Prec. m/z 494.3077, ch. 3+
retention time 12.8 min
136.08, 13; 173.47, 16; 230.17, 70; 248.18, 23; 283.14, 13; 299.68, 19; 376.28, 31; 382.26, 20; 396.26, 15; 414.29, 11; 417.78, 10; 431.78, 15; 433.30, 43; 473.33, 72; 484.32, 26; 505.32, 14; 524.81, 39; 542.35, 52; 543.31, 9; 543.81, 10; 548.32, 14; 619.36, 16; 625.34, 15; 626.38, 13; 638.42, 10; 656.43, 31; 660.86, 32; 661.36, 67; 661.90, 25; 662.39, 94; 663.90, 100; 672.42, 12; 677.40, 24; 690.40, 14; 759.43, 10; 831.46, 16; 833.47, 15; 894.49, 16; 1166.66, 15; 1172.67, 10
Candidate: [+229.1629]-K[+229.1629]GFAADGK[+229.1629] (confidence 99%)
Error: -0.4 ppm; Share of listed intensity explained: 26%; From protein: Carboxylic ester hydrolase (CTHT_0002330, G0RZB1); Protein's organism: Chaetomium thermophilum; Precursor neutral mass: 1479.901 Da; Stretches of unproven order: G2-F3
Assigned peaks:
230.17,cleaved tag
376.28,y1
396.26,b3^2
431.78,b4^2
433.30,y2
524.81,b6^2
548.32,y3
619.36,y4
690.40,y5
894.49,y7

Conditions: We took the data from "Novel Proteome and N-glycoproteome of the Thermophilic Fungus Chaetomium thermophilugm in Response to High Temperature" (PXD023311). Taxonomy: Thermochaetoides thermophila. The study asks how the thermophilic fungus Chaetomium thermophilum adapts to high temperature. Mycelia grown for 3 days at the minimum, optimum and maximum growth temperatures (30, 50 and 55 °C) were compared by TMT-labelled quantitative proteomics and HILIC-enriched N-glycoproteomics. Conditions of this sample: strain: CGMCC 3.17990; material: mycelium; medium: CCM medium; time: 3 days growth; temperature: 30, 50 and 55 °C mixed in one TMT set; fraction: 15. Proteolysis: trypsin. Precursors were fragmented using HCD; instrument: Q Exactive Plus.